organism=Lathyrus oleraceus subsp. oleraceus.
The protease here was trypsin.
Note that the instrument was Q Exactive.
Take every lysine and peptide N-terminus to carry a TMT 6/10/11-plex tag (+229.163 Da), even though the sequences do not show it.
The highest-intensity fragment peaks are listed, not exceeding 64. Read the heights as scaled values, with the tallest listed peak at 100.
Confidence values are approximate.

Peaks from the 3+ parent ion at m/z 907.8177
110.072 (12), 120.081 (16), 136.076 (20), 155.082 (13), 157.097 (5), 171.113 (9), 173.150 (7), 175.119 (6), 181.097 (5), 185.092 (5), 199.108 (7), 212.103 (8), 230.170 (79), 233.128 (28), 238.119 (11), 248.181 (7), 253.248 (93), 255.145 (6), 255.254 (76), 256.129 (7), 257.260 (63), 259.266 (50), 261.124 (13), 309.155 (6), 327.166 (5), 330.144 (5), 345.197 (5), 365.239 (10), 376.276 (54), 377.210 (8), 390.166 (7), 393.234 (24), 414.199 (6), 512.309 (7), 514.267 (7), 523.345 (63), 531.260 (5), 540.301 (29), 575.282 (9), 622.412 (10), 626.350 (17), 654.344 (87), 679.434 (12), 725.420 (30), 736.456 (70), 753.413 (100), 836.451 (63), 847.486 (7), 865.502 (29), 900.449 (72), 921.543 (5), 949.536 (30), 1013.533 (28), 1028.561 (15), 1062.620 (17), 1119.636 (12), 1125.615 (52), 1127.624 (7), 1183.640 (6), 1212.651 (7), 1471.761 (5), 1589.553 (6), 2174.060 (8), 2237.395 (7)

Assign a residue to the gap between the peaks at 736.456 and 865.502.
The gap comes to 129.046. The residue that fits is glutamate (E), residue mass 129.043.

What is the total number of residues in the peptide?
20 residues in total.

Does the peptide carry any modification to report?
Yes - oxidation on M5.

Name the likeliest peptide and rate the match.
YFNVM[Oxidation]ILGPTQSPYEGGVFK, probability 0.99

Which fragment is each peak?
Imm-F = 120.081, Imm-Y = 136.076, GP internal = 155.082, GV internal = 157.097, LG internal = 171.113, PT-H2O internal = 181.097, SP internal = 185.092, PT internal = 199.108, whole tag = 230.170, PY-CO internal = 233.128, GPT-H2O internal = 238.119, GPT internal = 256.129, PY internal = 261.124, PTQ-H2O internal = 309.155, PTQ internal = 327.166, a1 = 365.239, y1 = 376.276, PYE internal = 390.166, b1 = 393.234, PTQS internal = 414.199, a2 = 512.309, y2 = 523.345, b2 = 540.301, y3 = 622.412, a3 = 626.350, b3 = 654.344, y4 = 679.434, a4 = 725.420, y5 = 736.456, b4 = 753.413, b5-CH4SO = 836.451, y6-H2O = 847.486, y6 = 865.502, b5 = 900.449, b6-CH4SO = 949.536, b6 = 1013.533, y7 = 1028.561, b7-CH4SO = 1062.620, b8-CH4SO = 1119.636, y8 = 1125.615, b8 = 1183.640, y9 = 1212.651